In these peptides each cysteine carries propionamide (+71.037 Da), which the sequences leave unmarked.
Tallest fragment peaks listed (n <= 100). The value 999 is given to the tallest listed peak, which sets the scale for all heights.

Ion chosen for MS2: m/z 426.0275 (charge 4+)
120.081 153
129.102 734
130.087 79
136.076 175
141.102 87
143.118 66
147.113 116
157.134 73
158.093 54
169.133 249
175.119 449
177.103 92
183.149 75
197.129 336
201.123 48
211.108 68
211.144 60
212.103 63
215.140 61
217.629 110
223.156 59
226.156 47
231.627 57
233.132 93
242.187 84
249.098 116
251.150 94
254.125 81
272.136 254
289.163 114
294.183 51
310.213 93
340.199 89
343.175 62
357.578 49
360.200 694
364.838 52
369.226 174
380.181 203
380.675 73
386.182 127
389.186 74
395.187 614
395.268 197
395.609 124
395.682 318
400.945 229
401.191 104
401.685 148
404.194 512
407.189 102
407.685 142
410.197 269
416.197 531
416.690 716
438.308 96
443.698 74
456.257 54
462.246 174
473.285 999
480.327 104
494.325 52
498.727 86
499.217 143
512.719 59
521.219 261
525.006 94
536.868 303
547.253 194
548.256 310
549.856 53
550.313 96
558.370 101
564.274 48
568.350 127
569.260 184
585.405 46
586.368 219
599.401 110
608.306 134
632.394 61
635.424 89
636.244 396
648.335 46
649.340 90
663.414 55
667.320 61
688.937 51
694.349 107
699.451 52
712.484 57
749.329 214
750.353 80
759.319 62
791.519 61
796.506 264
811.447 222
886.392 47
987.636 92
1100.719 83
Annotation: y(1)-NH3 = 158.093; y(1) = 175.119; b(4)-NH3++ = 211.144; b(2) = 226.156; y(2)-NH3 = 272.136; y(2) = 289.163; PVL internal = 310.213; KPN internal = 340.199; y(3)-NH3 = 343.175; y(3) = 360.200; b(4) = 438.308; y(4)-NH3 = 456.257; y(4) = 473.285; y(14)+++ = 525.006; b(10)-NH3++ = 549.856; b(10)++ = 558.370; y(10)++ = 568.350; y(5) = 586.368; y(11)++ = 632.394; y(12)++ = 688.937; y(6) = 699.451; y(7) = 796.506
Interpretation: KPVLKPNKPLILANR
How sure: very high
Alternative assignments: none found
Chemical formula: C79H141N23O18
Monoisotopic mass: 1700.0825 Da
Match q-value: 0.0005
Measured neutral mass: 1700.081 Da

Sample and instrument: Material from Homo sapiens was analysed. Sample conditions: material: anti-Flag immunoprecipitate from whole-cell lysate; extract: Flag affinity pull-down, SDS-PAGE gel bands. The peptides come from proteins digested with trypsin. Acquired on Q Exactive HF with HCD.